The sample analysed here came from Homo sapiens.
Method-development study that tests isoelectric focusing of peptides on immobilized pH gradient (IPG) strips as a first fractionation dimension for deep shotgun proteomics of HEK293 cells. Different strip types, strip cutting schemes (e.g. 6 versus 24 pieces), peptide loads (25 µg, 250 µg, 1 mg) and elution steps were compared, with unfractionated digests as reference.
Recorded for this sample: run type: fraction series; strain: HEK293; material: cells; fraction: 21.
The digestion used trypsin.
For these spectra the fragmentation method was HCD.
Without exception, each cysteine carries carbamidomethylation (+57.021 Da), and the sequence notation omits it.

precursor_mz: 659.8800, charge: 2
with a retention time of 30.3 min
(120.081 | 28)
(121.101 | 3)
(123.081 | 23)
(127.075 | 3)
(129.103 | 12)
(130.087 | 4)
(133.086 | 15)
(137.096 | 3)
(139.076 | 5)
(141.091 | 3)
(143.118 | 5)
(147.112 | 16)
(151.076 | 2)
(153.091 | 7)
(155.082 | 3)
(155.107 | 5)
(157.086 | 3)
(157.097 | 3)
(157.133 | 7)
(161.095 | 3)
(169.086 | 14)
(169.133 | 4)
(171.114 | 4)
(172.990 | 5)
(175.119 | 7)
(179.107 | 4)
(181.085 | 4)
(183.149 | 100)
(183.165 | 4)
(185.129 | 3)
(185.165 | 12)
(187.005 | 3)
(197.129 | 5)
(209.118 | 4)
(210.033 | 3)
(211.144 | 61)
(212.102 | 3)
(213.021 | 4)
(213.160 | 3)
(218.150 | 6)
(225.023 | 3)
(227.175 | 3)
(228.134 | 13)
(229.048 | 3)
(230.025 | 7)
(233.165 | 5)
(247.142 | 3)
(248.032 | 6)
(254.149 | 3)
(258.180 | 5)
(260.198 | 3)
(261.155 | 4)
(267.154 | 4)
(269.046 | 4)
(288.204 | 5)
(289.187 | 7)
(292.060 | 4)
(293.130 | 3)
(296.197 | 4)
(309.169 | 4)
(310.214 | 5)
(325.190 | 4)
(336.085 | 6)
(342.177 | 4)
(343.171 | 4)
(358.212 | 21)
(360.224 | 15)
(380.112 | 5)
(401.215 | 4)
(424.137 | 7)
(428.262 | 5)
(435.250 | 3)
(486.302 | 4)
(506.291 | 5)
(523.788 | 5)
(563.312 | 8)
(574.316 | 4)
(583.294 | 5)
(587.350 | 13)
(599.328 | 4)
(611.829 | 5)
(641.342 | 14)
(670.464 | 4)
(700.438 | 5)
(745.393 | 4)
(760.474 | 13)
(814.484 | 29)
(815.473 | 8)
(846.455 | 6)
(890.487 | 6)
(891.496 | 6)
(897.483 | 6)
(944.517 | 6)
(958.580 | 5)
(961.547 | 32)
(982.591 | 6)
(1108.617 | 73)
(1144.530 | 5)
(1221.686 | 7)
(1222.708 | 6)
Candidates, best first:
1) PIFFNLNIAAAK (99%)
Mods: none; Precursor error: +0.7 ppm; Share of listed intensity explained: 53%; Cleavages seen: 10 of 11; Protein: Protein SON (SON, P18583); Taxon: Homo sapiens; Neutral mass: 1317.745 Da
Peak assignments: immonium F (120.081), y1-18 (129.103), y1-17 (130.087), y1 (147.112), internal-IA-28 (157.133), a2 (183.149), internal-IA (185.129), b2 (211.144), y2 (218.150), internal-NL (228.134), y3 (289.187), internal-NLN (342.177), b3 (358.212), y4 (360.224), y6 (587.350), y7 (700.438), y8 (814.484), b7 (846.455), y9-17 (944.517), y9 (961.547), y10 (1108.617)